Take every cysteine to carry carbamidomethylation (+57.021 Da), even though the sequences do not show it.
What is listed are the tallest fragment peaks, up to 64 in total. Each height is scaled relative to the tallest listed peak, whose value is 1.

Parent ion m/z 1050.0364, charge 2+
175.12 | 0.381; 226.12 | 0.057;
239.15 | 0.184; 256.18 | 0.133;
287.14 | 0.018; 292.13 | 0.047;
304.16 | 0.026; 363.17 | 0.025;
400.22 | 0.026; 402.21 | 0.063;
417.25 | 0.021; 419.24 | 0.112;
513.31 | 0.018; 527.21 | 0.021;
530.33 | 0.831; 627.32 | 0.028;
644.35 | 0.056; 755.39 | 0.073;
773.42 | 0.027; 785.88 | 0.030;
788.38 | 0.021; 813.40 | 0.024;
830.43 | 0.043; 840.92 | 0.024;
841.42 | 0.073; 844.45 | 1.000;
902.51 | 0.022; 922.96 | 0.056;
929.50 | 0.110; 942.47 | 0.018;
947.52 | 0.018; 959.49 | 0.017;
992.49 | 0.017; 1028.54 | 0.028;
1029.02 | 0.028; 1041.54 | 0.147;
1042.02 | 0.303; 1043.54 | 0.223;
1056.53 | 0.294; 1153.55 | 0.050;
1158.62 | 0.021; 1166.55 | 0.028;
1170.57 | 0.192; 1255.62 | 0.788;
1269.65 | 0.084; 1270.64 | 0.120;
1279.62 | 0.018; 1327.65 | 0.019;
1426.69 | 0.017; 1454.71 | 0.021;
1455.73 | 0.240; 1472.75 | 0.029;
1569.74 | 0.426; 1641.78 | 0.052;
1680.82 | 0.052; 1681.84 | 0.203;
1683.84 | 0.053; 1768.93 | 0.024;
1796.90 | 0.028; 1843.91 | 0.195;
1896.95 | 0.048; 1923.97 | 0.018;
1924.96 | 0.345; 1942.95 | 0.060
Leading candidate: VRYPQWVNPDAQDLLER
Match confidence: near certain
Theoretical neutral mass: 2098.0596 Da
Precursor mass error: -0.6 ppm
Explained intensity: 81%
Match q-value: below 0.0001
Taxon: Sordaria macrospora
Measured neutral mass: 2098.058 Da
Residues the ladder does not order: V1-R2, P4-Q5
Labelled peaks:
175.12 → y1
226.12 → int PQ
239.15 → b2-NH3
256.18 → b2
287.14 → y2-NH3
304.16 → y2
400.22 → y3-NH3
402.21 → b3-NH3
417.25 → y3
419.24 → b3
513.31 → y4-NH3
527.21 → int PDAQD
530.33 → y4
627.32 → b5-NH3
644.35 → b5
773.42 → y6
813.40 → b6-NH3
830.43 → b6
840.92 → y14^2
844.45 → y7
929.50 → b7
959.49 → y8
1041.54 → precursor-NH3^2
1043.54 → b8
1056.53 → y9
1153.55 → y10-NH3
1170.57 → y10
1255.62 → b10
1269.65 → y11
1454.71 → b12
1455.73 → y12
1569.74 → b13
1680.82 → y14
1843.91 → y15
1924.96 → b16

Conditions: Organism(s): Sordaria macrospora. enzyme=trypsin.